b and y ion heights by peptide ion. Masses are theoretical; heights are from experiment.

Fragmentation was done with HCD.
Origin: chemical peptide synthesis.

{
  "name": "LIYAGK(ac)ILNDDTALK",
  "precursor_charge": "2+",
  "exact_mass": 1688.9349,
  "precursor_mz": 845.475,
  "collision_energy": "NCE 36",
  "masses": [147.113, 227.175, 260.197, 331.234, 390.239, 432.282, 461.276, 547.309, 662.336, 688.403, 776.378, 801.487, 889.463, 1002.547, 1172.652, 1229.674, 1300.711, 1463.774],
  "heights": [170, 999, 200, 190, 270, 330, 60, 360, 230, 130, 490, 20, 789, 539, 110, 370, 240, 110],
  "assignment": ["y1", "b2", "y2", "y3", "b3", "y4", "b4", "y5", "y6", "b6", "y7", "b7", "y8", "y9", "y10", "y11", "y12", "y13"]
}

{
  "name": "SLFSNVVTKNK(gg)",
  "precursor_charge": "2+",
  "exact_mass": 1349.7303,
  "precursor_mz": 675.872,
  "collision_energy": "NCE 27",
  "masses": [201.123, 261.156, 348.192, 375.199, 435.224, 502.280, 503.294, 549.267, 575.814, 604.341, 648.335, 703.410, 747.404, 802.478, 848.451, 916.521, 976.546, 1003.553, 1090.589, 1150.621],
  "heights": [350, 210, 170, 230, 60, 40, 230, 60, 250, 559, 240, 999, 50, 300, 20, 260, 20, 509, 100, 210],
  "assignment": ["b2", "y1", "b3", "y2", "b4", "y8^2", "y3", "b5", "y9^2", "y4", "b6", "y5", "b7", "y6", "b8", "y7", "b9", "y8", "b10", "y9"]
}

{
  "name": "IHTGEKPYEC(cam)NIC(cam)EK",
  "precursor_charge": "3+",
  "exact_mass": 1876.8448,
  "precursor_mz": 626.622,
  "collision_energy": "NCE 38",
  "masses": [147.113, 251.150, 276.155, 352.198, 436.186, 538.262, 549.270, 606.755, 663.313, 665.298, 666.357, 670.802, 763.834, 814.358, 823.344, 882.888, 952.386, 1115.450, 1212.502, 1340.597],
  "heights": [180, 999, 110, 70, 470, 40, 110, 80, 110, 30, 20, 70, 20, 70, 190, 10, 190, 110, 390, 20],
  "assignment": ["y1", "b2", "y2", "b3", "y3", "b5", "y4", "y9^2", "y5", "b11^2", "b6", "y10^2", "y12^2", "y13^2", "y6", "y14^2", "y7", "y8", "y9", "y10"]
}

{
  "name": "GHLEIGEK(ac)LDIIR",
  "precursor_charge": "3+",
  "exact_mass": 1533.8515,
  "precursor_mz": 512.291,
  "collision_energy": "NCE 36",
  "masses": [175.119, 195.088, 288.203, 308.172, 400.255, 401.287, 437.214, 516.314, 550.298, 607.320, 629.398, 736.362, 799.504, 906.468, 928.546, 985.568],
  "heights": [250, 320, 140, 300, 30, 480, 490, 999, 280, 150, 809, 190, 180, 100, 20, 30],
  "assignment": ["y1", "b2", "y2", "b3", "y6^2", "y3", "b4", "y4", "b5", "b6", "y5", "b7", "y6", "b8", "y7", "y8"]
}

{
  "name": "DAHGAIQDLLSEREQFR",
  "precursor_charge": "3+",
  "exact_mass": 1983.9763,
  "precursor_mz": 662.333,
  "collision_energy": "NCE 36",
  "masses": [175.119, 322.187, 324.130, 368.198, 381.152, 450.246, 452.189, 476.236, 532.778, 565.273, 579.289, 589.320, 646.833, 693.331, 710.863, 735.390, 767.405, 802.923, 808.358, 831.434, 899.963],
  "heights": [80, 10, 160, 40, 70, 50, 60, 10, 20, 30, 30, 390, 40, 20, 100, 30, 160, 200, 40, 999, 50],
  "assignment": ["y1", "y2", "b3", "y5^2", "b4", "y3", "b5", "y7^2", "y8^2", "b6", "y4", "y9^2", "y10^2", "b7", "y11^2", "y5", "y12^2", "y13^2", "b8", "y14^2", "y15^2"]
}

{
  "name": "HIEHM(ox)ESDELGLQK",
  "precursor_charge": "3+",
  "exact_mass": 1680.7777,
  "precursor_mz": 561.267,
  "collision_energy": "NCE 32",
  "masses": [147.113, 251.150, 259.130, 275.171, 332.647, 380.193, 388.255, 397.169, 440.685, 445.277, 498.198, 517.252, 558.361, 562.719, 583.274, 619.261, 647.772, 651.803, 664.287, 687.404, 704.314, 716.325, 772.867, 793.330, 802.430, 880.362, 889.463, 995.389, 1018.505, 1124.431, 1165.541, 1294.537, 1407.621],
  "heights": [470, 340, 509, 270, 679, 230, 110, 470, 190, 539, 659, 719, 330, 999, 60, 190, 889, 100, 50, 270, 50, 60, 130, 40, 360, 30, 609, 60, 330, 110, 60, 140, 20],
  "assignment": ["y1", "b2", "b4^2", "y2", "b5^2", "b3", "y3", "b6^2", "b7^2", "y4", "b8^2", "b4", "y5", "b9^2", "y10^2", "b10^2", "b11^2", "y11^2", "b5", "y6", "b12^2", "y12^2", "y13^2", "b6", "y7", "b7", "y8", "b8", "y9", "b9", "y10", "b11", "b12"]
}